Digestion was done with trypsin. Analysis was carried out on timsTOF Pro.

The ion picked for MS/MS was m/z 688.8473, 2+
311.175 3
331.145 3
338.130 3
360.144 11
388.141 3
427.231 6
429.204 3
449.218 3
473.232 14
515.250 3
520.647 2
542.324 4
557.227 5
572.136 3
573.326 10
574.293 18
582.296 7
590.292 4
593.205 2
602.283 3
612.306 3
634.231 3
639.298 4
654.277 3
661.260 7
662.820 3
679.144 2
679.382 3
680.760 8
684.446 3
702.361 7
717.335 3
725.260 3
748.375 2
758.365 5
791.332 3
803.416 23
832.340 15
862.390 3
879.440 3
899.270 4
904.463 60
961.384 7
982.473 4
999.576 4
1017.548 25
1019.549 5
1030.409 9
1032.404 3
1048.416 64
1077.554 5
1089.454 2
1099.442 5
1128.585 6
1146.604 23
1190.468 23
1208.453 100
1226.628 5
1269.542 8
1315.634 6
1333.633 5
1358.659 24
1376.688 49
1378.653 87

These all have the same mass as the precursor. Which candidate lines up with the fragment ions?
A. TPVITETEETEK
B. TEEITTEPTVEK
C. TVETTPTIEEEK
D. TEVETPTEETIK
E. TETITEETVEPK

Select B (TEEITTEPTVEK).

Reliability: firm, 99%
Annotated peaks:
904.463	y8
1376.688	parent
1017.548	y9
1146.604	y10
803.416	y7
473.232	b4
360.144	b3
573.326	y5
702.361	y6
1128.585	y10-H2O